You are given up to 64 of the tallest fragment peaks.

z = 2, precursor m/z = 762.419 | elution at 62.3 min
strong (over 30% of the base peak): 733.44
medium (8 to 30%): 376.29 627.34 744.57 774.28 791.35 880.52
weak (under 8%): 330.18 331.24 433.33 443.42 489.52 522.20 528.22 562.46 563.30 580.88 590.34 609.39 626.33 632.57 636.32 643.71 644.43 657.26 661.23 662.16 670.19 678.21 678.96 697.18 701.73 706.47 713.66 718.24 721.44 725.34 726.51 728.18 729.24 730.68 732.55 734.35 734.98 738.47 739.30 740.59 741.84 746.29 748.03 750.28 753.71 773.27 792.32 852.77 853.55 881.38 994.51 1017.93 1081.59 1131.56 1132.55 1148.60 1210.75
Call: IAEESNFPFIK[+229.1629] (0.99)
Chemical formula: C69[13C]4H111N14[15N]O20; Share of listed intensity explained: 63%; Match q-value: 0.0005; Precursor neutral mass: 1522.823 Da; Order taken from the database: I1-E4, P8-I10
Peak labels:
| m/z | ion |
|---|---|
| 376.29 | y1 |
| 626.33 | b6-H2O |
| 627.34 | b6-NH3 |
| 644.43 | b6 |
| 733.44 | y4 |
| 734.35 | y4+i |
| 773.27 | b7-H2O |
| 774.28 | b7-NH3 |
| 791.35 | b7 |
| 792.32 | b7+i |
| 880.52 | y5 |
| 881.38 | y5+i |
| 994.51 | y6 |
| 1081.59 | y7 |
| 1131.56 | b10-NH3 |
| 1132.55 | b10-NH3+i |
| 1148.60 | b10 |

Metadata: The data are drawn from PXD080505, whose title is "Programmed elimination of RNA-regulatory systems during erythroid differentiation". The study's record names Homo sapiens and Mus musculus. Sorted reticulocytes lysed in urea, reduced/alkylated, chloroform-methanol precipitated, Trypsin/LysC digested, TMT labeled, pooled, basic pH reversed-phase fractionated (12 fractions), nanoLC on Accucore C18, Orbitrap Lumos/Ascend with FAIMS in SPS-MS3 mode. The sample: material: sorted blood reticulocytes; method: TMT multiplexed, SPS-MS3 with FAIMS; fraction: BPRP fraction 04. Digestion enzyme: trypsin. Ions fragmented via CID. Fragment m/z values are accurate only to about 0.5.